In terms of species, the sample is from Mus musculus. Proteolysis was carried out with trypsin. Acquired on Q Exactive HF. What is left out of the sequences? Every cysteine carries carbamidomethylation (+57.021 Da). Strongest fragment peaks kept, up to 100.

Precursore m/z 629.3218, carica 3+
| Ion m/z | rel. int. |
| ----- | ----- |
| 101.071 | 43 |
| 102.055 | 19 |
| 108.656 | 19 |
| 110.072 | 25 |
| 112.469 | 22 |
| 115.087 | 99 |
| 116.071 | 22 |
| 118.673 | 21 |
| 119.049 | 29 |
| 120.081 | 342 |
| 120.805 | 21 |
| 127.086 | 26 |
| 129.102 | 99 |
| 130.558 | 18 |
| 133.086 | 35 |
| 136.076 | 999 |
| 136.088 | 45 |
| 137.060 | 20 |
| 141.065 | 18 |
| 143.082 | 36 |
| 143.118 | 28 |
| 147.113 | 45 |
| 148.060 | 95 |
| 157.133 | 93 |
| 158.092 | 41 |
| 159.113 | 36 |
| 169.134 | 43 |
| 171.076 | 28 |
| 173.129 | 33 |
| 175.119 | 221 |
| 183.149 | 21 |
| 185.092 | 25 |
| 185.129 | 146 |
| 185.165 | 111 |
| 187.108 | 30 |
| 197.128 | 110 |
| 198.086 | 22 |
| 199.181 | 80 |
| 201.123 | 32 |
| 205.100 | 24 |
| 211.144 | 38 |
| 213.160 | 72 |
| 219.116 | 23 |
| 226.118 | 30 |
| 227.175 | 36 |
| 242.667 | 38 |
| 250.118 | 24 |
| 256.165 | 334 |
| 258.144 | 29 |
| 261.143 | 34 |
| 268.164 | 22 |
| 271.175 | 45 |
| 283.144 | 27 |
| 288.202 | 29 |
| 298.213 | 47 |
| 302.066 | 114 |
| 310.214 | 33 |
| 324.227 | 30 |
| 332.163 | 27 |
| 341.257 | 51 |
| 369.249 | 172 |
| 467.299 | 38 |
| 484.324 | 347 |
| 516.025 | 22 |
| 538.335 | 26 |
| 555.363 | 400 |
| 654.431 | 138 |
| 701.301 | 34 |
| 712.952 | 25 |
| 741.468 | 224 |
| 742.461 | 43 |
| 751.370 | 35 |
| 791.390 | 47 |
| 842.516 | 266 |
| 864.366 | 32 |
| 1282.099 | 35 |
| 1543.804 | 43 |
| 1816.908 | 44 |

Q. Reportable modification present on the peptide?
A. Yes, the peptide is modified: oxidation on M5.

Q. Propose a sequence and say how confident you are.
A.
- AANTM(ox)VNYYTSVAPVLR | 99%

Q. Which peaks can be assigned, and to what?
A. 175.119 is y1, 288.202 is y2, 484.324 is y4, 242.667 is y4(2+), 555.363 is y5, 654.431 is y6, 741.468 is y7, 842.516 is y8, 143.082 is b2, 158.092 is y1-NH3, 271.175 is y2-NH3, 467.299 is y4-NH3, 538.335 is y5-NH3, 701.301 is b7-NH3, 864.366 is b8-NH3, 115.087 is a2, 159.113 is SV-CO internal, 169.134 is PV-CO internal, 185.165 is VL-CO internal, 187.108 is SV internal, 197.128 is PV internal, 213.160 is VL internal, 258.144 is SVA internal, 268.164 is VAP internal, 310.214 is PVL internal, 136.076 is immonium Y

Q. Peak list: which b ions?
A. b2.

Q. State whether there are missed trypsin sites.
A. It has none.

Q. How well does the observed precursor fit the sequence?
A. Theoretical m/z 629.3207; mass error +1.7 ppm.